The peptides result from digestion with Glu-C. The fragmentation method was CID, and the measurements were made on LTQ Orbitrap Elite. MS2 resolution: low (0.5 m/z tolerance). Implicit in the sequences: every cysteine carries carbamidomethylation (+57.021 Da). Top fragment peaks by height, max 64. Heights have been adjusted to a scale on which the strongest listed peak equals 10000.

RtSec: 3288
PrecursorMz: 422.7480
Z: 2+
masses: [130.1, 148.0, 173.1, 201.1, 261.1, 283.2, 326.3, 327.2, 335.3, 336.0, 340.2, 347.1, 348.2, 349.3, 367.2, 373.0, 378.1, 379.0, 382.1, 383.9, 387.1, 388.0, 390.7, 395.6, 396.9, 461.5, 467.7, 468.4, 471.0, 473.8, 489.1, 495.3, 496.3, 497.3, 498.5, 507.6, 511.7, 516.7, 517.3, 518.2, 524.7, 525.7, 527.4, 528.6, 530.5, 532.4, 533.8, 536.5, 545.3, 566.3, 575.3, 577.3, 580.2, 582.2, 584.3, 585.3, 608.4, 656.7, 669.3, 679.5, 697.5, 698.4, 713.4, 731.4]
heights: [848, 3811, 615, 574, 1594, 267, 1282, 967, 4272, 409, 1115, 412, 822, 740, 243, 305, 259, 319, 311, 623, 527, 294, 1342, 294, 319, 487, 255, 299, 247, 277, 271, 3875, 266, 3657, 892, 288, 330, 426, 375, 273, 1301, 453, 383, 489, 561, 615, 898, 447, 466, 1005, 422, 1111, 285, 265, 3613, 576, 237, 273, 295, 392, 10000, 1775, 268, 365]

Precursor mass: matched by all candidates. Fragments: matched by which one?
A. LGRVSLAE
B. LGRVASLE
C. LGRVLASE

Selected: B, LGRVASLE. The b and y ions that match come to 6 for A, 10 for B and 6 for C.

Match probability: 0.95
Ion assignments:
m/z 697.5: b7
m/z 148.0: y1
m/z 497.3: b5
m/z 584.3: b6
m/z 698.4: b7+i
m/z 261.1: y2
m/z 566.3: b6-H2O
m/z 327.2: b3
m/z 498.5: b5+i
m/z 130.1: y1-H2O
m/z 348.2: y3
m/z 585.3: b6+i
m/z 679.5: b7-H2O
m/z 731.4: y7
m/z 713.4: y7-H2O